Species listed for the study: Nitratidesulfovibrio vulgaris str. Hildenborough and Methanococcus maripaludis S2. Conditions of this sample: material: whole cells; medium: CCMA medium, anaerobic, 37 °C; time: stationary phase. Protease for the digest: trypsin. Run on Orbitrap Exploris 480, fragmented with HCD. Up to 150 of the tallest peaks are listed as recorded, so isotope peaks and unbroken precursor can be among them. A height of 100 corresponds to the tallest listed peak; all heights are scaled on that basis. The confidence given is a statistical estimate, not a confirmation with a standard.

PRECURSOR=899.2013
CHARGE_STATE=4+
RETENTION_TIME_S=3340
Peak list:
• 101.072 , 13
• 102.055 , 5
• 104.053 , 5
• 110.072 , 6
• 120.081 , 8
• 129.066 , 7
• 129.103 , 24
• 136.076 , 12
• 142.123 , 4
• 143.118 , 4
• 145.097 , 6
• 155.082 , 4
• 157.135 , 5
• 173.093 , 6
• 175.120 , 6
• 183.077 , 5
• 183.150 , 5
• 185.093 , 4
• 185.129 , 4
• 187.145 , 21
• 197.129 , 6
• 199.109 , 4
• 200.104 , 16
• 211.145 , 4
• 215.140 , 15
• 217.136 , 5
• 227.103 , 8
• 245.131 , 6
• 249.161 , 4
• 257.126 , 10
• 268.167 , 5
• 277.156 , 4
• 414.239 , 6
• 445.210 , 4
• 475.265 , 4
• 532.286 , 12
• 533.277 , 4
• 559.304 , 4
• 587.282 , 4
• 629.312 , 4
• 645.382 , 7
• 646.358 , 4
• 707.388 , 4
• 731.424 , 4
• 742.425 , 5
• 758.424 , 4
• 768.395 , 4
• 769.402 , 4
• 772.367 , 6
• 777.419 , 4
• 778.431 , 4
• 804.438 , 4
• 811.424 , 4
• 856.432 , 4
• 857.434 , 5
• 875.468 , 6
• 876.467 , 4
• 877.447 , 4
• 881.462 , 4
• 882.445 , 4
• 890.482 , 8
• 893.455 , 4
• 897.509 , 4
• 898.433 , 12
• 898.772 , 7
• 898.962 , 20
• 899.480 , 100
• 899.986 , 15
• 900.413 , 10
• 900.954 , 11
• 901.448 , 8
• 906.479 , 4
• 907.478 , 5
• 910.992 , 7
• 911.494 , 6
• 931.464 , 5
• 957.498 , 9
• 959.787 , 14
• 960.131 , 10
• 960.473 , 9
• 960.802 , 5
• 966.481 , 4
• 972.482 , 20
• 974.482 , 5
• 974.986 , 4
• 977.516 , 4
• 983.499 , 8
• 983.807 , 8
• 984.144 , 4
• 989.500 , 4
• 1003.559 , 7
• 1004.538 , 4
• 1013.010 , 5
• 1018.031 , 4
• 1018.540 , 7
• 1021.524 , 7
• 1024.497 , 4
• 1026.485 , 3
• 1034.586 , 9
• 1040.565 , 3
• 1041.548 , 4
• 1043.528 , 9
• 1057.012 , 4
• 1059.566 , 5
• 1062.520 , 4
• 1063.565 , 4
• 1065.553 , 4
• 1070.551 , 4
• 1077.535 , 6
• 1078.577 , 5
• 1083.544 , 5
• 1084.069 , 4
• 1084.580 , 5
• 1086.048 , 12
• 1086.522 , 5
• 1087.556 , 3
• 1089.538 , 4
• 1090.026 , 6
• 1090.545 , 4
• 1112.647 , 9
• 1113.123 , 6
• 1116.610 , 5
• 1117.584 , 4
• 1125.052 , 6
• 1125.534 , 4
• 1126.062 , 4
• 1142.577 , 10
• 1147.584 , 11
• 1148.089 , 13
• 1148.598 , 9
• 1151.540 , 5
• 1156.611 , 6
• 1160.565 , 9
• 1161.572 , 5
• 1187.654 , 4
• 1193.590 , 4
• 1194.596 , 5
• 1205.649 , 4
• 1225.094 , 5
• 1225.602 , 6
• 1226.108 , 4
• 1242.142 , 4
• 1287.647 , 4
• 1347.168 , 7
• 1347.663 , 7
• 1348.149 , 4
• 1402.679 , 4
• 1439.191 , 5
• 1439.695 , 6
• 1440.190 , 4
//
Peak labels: 804.438 y7, 875.468 y8 +A, 857.434 y16^2+, 974.482 y18^2+ +SF, 1089.538 y20^2+ +MV, 1125.052 y21^2+ +A, 1160.565 y22^2+ +A, 1225.094 y23^2+ +E, 1347.168 y25^2+ +PF, 1439.191 y27^2+ +PS, 959.787 y27^3+, 200.104 b2 +AQ, 257.126 b3 +G, 533.277 b5 +IY, 646.358 b6 +L, 129.103 y1-H2O, 1156.611 y11-H2O, 1151.540 y22-H2O^2+, 183.077 b2-NH3, 1086.522 b21-H2O^2+, 445.210 internal-PFEA, 101.072 Imm-Q, 102.055 Imm-E, 104.053 Imm-M, 110.072 Imm-H, 120.081 Imm-F, 136.076 Imm-Y, 876.467 y8 iso1, 974.986 y18^2+ iso1, 1225.602 y23^2+ iso1, 1226.108 y23^2+ iso2, 1347.663 y25^2+ iso1, 1439.695 y27^2+ iso1, 1440.190 y27^2+ iso2
Sequence: AQGIYLAPSPFEAAMVSFAHTDDDLAAMLDAARK [90%]
Modified residues: none
Molecular formula: C159H245N41O50S2
Calculated mass: 3592.7330 Da
Mass error: +12.0 ppm
Explained intensity: 23%
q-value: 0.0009
Precursor neutral mass: 3592.776 Da
Residues the ladder does not order: A1-Q2, I4-Y5, P8-S9, P10-F11, M15-V16, S17-F18, A19-A26, M28-K34
Likely also present: NPFDLSTVGEVPLMSEAEAFAALER, charge 3, m/z 898.45; its peaks: 175.120 y1, 587.282 b5, 906.479 y8, 931.464 b9, 977.516 y9, 1193.590 y11